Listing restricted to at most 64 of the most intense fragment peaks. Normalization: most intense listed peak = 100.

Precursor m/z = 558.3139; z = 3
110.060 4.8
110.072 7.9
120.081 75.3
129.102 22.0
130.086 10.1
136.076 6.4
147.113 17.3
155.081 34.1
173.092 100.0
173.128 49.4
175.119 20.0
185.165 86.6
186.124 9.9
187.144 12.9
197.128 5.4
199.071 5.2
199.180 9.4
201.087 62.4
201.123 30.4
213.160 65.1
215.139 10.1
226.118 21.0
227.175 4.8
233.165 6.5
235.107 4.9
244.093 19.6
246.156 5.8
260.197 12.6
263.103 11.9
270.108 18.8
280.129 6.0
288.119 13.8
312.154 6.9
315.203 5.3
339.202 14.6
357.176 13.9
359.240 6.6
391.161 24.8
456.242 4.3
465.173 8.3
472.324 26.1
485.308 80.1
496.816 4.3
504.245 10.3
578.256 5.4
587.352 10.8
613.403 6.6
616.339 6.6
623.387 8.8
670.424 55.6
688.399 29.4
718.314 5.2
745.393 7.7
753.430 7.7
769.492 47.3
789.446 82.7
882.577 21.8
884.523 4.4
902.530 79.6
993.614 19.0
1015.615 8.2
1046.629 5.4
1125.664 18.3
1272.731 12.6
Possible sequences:
  AESLFDQLVGKPQIK (prob. 99%)
Mods: none | Molecular formula: C76H125N19O23 | Precursor mass error: +0.2 ppm | Explained intensity: 68% | Bonds covered: 11 of 14 | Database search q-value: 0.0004 | Residues the ladder does not order: A1-E2, D6-Q7, P12-Q13
Fragment annotation: 173.092 a2, 185.165 LV-28 internal, 485.308 y4, 120.081 imm F, 213.160 LV internal, 201.087 b2, 670.424 y6, 173.128 SL-28 internal, 769.492 y7, 201.123 SL internal, 391.161 FDQ internal, 129.102 y1-18, 882.577 y8, 226.118 PQ internal, 244.093 DQ internal, 993.614 y9-17, 270.108 b3-18, 1125.664 y10, 147.113 y1, 339.202 PQI internal, 357.176 DQL internal, 288.119 b3, 260.197 y2, 1272.731 y11, 263.103 FD internal, 504.245 LFDQ internal, 130.086 y1-17, 186.124 GK internal, 613.403 y5, 235.107 FD-28 internal, 456.242 DQLV internal

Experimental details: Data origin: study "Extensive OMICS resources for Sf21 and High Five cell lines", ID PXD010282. Species in the dataset: Spodoptera frugiperda and Trichoplusia ni. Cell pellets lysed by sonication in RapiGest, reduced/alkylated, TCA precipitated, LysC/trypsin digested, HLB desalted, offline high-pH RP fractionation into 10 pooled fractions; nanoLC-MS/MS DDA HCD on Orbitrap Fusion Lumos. Experimental condition: strain: Sf21; material: cells; extract: tryptic peptides, high pH reversed-phase prefractionated; method: MaxQuant Andromeda peak list, HCD FTMS. Proteins were subjected to digestion with trypsin. Multiply charged fragments may be listed at their singly charged m/z, since the data were charge-deconvoluted.